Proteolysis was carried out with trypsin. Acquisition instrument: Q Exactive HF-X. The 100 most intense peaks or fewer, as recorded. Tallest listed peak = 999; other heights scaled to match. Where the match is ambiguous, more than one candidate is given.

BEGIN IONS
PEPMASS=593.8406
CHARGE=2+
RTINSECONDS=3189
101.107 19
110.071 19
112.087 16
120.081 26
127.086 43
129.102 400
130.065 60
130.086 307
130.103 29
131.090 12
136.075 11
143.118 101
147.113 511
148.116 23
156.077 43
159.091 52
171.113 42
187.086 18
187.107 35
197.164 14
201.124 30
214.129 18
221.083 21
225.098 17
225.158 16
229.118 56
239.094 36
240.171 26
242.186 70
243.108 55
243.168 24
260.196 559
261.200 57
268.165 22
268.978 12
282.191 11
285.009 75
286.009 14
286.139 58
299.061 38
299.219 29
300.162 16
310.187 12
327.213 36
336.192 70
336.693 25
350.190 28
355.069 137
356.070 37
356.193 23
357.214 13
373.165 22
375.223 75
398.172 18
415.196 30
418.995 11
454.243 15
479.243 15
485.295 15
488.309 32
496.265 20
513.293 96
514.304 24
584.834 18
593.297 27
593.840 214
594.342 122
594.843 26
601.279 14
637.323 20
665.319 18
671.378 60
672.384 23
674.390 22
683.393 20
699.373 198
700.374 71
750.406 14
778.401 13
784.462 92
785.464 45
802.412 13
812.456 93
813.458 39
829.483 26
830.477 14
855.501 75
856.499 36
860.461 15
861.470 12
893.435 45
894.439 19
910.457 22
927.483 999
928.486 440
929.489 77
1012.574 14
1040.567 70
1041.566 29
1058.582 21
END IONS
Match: (+57.02)-RLWWLDLK
Confidence in the match: 0.85
Also possible: other, probability 0.15
Modified residues: carbamidomethylation on the N-terminus
Monoisotopic mass: 1185.6659 Da
Mass error: +0.7 ppm
Intensity explained: 77%
Bond coverage: 7 of 7
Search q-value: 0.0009
Observed mass: 1185.667 Da
Peak assignments: 147.11 -> y1, 260.20 -> y2, 375.22 -> y3, 488.31 -> y4, 674.39 -> y5, 860.46 -> y6, 214.13 -> b1, 327.21 -> b2, 513.29 -> b3, 699.37 -> b4, 350.19 -> b4^2, 812.46 -> b5, 927.48 -> b6, 1040.57 -> b7, 129.10 -> y1-H2O, 130.09 -> y1-NH3, 242.19 -> y2-H2O, 243.17 -> y2-NH3, 357.21 -> y3-H2O, 310.19 -> b2-NH3, 496.27 -> b3-NH3, 910.46 -> b6-NH3, 299.22 -> a2, 485.30 -> a3, 671.38 -> a4, 784.46 -> a5, 1012.57 -> a7, 584.83 -> precursor-H2O^2, 593.84 -> precursor^2, 201.12 -> internal LD-CO, 229.12 -> internal LD, 373.17 -> internal WW, 415.20 -> internal WLD, 601.28 -> internal WWLD, 101.11 -> immonium K, 112.09 -> immonium R-NH3, 159.09 -> immonium W, 131.09 -> y1-NH3 isotope, 148.12 -> y1 isotope, 261.20 -> y2 isotope, 594.34 -> precursor^2 isotope, 594.84 -> precursor^2 2nd isotope, 672.38 -> a4 isotope, 700.37 -> b4 isotope, 785.46 -> a5 isotope, 813.46 -> b5 isotope, 861.47 -> y6 isotope, 928.49 -> b6 isotope, 929.49 -> b6 2nd isotope, 1041.57 -> b7 isotope